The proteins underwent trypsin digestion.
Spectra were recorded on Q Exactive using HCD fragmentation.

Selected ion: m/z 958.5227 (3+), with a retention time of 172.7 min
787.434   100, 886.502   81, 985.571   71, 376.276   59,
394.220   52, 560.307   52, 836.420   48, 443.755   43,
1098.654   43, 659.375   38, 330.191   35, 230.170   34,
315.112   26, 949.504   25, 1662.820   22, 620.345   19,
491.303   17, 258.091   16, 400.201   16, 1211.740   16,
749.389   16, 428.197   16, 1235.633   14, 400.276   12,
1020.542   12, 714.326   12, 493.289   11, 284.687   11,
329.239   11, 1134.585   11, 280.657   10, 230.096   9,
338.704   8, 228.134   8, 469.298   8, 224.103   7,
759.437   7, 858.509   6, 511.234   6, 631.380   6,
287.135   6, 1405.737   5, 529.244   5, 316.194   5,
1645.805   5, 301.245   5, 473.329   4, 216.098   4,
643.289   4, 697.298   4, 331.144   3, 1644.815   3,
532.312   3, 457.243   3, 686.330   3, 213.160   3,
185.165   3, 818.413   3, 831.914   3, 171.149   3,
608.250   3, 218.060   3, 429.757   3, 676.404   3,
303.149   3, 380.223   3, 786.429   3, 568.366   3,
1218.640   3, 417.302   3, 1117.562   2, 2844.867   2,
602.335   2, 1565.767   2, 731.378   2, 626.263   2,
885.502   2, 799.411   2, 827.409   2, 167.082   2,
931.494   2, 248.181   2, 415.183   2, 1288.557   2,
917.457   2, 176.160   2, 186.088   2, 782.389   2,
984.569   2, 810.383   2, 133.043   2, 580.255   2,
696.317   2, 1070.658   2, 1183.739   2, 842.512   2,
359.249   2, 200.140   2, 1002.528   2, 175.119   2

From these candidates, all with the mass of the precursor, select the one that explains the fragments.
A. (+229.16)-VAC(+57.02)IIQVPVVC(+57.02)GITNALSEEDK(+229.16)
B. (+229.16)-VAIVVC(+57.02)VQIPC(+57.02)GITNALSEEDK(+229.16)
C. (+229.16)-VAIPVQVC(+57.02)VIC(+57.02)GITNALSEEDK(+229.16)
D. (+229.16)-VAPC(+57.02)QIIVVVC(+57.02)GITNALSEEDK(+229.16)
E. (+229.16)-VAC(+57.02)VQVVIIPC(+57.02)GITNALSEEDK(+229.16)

E; (+229.16)-VAC(+57.02)VQVVIIPC(+57.02)GITNALSEEDK(+229.16).

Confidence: almost certain
Peak labels: y1 = 376.28, y2 = 491.30, y3 = 620.35, y4 = 749.39, y5 = 836.42, y6 = 949.50, y7 = 1020.54, y8 = 1134.59, y9 = 1235.63, y11 = 1405.74, y12 = 1565.77, y13 = 1662.82, y13 2+ = 831.91, b1 = 329.24, b2 = 400.28, b3 = 560.31, b4 = 659.38, b5 = 787.43, b6 = 886.50, b7 = 985.57, b8 = 1098.65, b9 = 1211.74, y1-NH3 = 359.25, y3-H2O = 602.34, y4-H2O = 731.38, y5-H2O = 818.41, y6-H2O = 931.49, y7-H2O = 1002.53, y8-NH3 = 1117.56, y13-H2O = 1644.82, y13-NH3 = 1645.81, a1 = 301.25, a3 = 532.31, a4 = 631.38, a5 = 759.44, a6 = 858.51, a8 = 1070.66, a9 = 1183.74, VI-CO internal = 185.17, NA internal = 186.09, VQ-CO internal = 200.14, VI internal = 213.16, TN internal = 216.10, C(+57.02)G internal = 218.06, VQ internal = 228.13, PC(+57.02)-CO internal = 230.10, PC(+57.02) internal = 258.09, TNA internal = 287.14, PC(+57.02)G internal = 315.11, AC(+57.02)V internal = 331.14, IPC(+57.02)G internal = 428.20, PC(+57.02)GIT internal = 529.24, PC(+57.02)GITN internal = 643.29, immonium C(cam) = 133.04, cleaved tag = 230.17